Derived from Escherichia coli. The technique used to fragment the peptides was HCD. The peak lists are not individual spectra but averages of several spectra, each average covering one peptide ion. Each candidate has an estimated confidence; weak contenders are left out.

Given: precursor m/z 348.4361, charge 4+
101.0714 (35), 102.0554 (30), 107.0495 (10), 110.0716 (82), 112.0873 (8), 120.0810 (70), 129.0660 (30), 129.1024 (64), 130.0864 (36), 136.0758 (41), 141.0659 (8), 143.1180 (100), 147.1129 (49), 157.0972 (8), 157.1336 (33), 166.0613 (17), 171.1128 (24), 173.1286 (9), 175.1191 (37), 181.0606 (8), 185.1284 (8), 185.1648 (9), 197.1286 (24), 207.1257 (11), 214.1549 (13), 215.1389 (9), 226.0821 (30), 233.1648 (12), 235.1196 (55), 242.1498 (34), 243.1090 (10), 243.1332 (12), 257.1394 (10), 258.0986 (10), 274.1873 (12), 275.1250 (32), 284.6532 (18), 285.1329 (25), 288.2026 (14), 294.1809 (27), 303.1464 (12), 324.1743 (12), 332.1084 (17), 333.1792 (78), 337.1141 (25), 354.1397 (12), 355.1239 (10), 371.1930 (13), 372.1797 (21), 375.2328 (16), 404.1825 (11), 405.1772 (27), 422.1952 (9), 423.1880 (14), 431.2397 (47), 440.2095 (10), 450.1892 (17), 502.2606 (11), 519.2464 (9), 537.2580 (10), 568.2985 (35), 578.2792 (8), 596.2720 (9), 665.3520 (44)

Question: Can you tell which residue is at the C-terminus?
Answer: K (lysine).

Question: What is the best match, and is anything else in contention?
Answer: AGLENQLPHHFK (confident, 99%)

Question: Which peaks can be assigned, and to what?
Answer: 101.0714 a2, 102.0554 Imm-E, 110.0716 Imm-H, 120.0810 Imm-F, 129.0660 b2, 129.1024 y1-H2O, 130.0864 y1-NH3, 143.1180 int GL-CO, 147.1129 y1, 171.1128 int GL, 207.1257 int PH-CO, 214.1549 a3, 215.1389 int LE-CO, 235.1196 int PH, 242.1498 b3, 243.1090 int NQ, 243.1332 int LE, 257.1394 int HF-CO, 275.1250 int HH, 284.6532 y4(2+), 285.1329 int HF, 294.1809 y2, 333.1792 y5(2+), 371.1930 b4, 372.1797 int PHH, 422.1952 int HHF, 431.2397 y3, 502.2606 y8-NH3(2+), 519.2464 int PHHF, 568.2985 y4, 596.2720 b6-NH3, 665.3520 y5

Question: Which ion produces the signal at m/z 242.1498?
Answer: m/z 242.1498, ion b3, the first 3 residues (AGL), charge 1+.

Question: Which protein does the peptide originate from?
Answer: Cyclopropane-fatty-acyl-phospholipid synthase (cfa, P0A9H7), residues 82 to 93.

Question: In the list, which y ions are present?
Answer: y1, y2, y3, y4 and y5.

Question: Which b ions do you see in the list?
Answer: b2, b3 and b4.